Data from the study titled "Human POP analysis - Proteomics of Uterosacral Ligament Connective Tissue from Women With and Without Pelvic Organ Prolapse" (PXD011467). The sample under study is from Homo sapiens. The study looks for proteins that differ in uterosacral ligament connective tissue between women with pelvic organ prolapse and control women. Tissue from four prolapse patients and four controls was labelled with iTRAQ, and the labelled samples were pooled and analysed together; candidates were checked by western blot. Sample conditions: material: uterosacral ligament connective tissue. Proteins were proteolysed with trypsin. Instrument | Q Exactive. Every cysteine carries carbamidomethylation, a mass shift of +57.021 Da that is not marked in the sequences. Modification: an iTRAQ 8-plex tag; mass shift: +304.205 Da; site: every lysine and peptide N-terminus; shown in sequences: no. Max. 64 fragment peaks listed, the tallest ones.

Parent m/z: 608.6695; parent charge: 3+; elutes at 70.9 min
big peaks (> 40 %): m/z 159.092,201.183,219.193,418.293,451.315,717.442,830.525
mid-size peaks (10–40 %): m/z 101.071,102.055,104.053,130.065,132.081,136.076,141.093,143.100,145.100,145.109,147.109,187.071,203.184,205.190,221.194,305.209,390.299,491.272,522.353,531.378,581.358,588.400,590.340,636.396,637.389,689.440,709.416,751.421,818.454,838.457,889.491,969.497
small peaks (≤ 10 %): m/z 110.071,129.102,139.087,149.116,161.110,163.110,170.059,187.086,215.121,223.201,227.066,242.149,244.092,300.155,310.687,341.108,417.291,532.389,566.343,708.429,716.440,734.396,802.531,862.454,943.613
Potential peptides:
* LYQEMFAWK - very high, 99%
Formula: C73[13C]14H130N18[15N]2O20S
Precursor error: -1.9 ppm
Protein's organism: Homo sapiens
Precursor neutral mass: 1822.987 Da
Peak labels: 101.071 is imm Q | 102.055 is imm E | 104.053 is imm M | 136.076 is imm Y | 159.092 is imm W | 305.209 is whole tag | 310.687 is y2-NH3^2 | 390.299 is a1 | 418.293 is b1 | 451.315 is y1 | 581.358 is b2 | 637.389 is y2 | 708.429 is y3 | 709.416 is b3 | 838.457 is b4 | 969.497 is b5